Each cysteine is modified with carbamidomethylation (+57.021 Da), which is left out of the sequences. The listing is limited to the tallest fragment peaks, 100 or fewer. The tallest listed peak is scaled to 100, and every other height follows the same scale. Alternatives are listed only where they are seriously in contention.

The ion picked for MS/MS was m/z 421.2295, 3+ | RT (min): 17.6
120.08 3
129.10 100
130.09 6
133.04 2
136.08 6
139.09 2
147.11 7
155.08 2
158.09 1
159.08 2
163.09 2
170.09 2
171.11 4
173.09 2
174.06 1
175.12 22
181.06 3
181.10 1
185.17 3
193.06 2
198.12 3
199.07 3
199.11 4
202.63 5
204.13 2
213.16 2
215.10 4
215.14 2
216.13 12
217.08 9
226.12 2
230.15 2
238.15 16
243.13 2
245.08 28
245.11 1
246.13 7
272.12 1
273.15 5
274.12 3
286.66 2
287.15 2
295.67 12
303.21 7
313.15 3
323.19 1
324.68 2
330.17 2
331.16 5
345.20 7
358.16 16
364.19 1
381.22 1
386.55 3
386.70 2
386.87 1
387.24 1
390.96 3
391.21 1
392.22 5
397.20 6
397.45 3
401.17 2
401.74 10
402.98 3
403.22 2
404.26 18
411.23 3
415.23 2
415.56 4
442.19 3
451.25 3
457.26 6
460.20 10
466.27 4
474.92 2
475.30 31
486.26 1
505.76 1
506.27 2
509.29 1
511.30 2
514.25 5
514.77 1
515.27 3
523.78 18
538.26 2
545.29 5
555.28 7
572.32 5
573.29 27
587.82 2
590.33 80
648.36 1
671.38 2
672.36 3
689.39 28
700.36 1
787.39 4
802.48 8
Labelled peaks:
internal AT-H2O	155.08
y1-NH3	158.09
internal AT	173.09
y1	175.12
internal LV-CO	185.17
b2-H2O	198.12
b2-NH3	199.11
y3^2	202.63
internal LV	213.16
internal VD	215.10
internal EL-CO	215.14
b2	216.13
internal DE-CO	217.08
internal TK	230.15
y4^2	238.15
internal EL	243.13
internal DE	245.08
y5-H2O^2	286.66
b5^2	287.15
y5^2	295.67
y2	303.21
b3-H2O	313.15
b3	331.16
y6^2	345.20
internal DEL	358.16
y3-NH3	387.24
y10^3	392.22
y7^2	401.74
y3	404.26
prec-H2O^3	415.23
prec-NH3^3	415.56
b4-H2O	442.19
y8-H2O^2	457.26
b4	460.20
y8^2	466.27
y4	475.30
internal KDEL	486.26
y9-H2O^2	514.77
y9-NH3^2	515.27
y9^2	523.78
a5	545.29
b5-H2O	555.28
y5-H2O	572.32
b5	573.29
y10^2	587.82
y5	590.33
y6-H2O	671.38
b6	672.36
y6	689.39
b7	787.39
y7	802.48
Peptide matches:
1) SKDELVDATKR - near certain, 99%
Molecular formula: C52H92N16O20 | Mass error: -0.6 ppm | Matched intensity: 67% | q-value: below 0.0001 | Stretches of unproven order: none

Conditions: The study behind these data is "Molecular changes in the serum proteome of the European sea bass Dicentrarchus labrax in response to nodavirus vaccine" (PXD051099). Sampled organism(s): Dicentrarchus labrax. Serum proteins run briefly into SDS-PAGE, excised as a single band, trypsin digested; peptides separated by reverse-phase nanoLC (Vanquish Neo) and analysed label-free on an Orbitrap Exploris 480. Recorded for this sample: material: blood serum. enzyme=trypsin. MS used: Orbitrap Exploris 480.